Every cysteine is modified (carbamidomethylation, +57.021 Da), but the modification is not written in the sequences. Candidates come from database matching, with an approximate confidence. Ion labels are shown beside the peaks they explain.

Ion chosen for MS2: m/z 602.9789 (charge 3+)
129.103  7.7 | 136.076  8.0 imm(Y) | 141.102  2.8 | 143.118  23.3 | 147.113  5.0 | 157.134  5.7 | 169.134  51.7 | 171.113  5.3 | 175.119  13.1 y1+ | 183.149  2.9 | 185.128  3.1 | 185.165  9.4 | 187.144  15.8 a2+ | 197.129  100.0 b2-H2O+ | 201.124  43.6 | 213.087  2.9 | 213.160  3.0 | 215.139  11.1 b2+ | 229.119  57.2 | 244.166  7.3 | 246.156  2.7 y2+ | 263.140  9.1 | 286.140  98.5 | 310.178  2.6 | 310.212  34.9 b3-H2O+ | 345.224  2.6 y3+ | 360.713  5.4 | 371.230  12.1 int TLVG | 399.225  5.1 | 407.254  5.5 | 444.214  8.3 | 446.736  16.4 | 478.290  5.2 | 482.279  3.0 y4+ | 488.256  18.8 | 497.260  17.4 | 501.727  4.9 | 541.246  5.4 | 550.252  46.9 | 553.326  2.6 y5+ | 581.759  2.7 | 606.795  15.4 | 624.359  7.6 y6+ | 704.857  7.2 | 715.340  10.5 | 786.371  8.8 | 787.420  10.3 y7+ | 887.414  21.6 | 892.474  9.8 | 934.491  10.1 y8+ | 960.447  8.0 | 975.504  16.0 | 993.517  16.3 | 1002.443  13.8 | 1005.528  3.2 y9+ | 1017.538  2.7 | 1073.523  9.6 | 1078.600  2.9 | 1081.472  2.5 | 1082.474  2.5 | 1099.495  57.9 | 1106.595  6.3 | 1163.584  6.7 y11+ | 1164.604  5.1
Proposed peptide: LTLVGCGTAFYAAHVAR, probable, 90%
Modified residues: only the fixed ones
Elemental formula: C81H127N23O22S
Theoretical neutral mass: 1805.9247 Da
Precursor mass error: -5.4 ppm
Matched intensity: 26%
Backbone bonds with an ion: 11 of 16
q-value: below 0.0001
Protein match: Glutamine--fructose-6-phosphate aminotransferase [isomerizing] (glmS, A1AZN7)
Protein positions: 291-307
Order not shown by the fragments: L1-T2, L3-C6, G7-T8

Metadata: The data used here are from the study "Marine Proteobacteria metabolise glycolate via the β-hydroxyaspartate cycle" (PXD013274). The sample was prepared from Paracoccus denitrificans PD1222. Experimental condition: strain: PD1222; material: cells; time: mid-exponential phase; extract: SDS lysate, tryptic peptides (SP3). Enzyme used for proteolysis: trypsin. Instrument = Q Exactive.